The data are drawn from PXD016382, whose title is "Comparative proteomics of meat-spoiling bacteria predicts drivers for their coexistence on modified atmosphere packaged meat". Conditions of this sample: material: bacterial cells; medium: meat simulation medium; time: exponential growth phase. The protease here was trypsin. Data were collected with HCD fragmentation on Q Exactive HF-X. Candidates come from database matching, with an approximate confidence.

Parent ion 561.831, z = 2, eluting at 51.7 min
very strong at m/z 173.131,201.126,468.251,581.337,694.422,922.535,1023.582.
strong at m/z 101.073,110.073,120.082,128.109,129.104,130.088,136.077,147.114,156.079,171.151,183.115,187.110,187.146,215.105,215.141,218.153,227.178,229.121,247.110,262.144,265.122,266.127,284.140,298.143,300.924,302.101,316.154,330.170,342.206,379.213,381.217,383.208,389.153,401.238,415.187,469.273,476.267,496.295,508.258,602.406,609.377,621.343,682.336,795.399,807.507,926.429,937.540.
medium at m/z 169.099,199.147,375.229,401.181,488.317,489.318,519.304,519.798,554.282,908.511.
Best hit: VTDLLLSYAK
ID confidence: secure
Competing matches: none close
Formula: C52H87N11O16; Matched intensity: 43%; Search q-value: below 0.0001; Precursor neutral mass: 1121.647 Da; Order not fixed by the main ion series: none
Annotated peaks: 147.11 y1 +K, 218.15 y2 +A, 381.22 y3 +Y, 468.25 y4 +S, 581.34 y5 +L, 694.42 y6 +L, 807.51 y7 +L, 922.54 y8 +D, 1023.58 y9 +T, 201.13 b2 +VT, 316.15 b3 +D, 129.10 y1-H2O, 130.09 y1-NH3, 183.12 b2-H2O, 298.14 b3-H2O, 173.13 a2, 330.17 internal-TDL, 342.21 internal-DLL, 136.08 imm. Y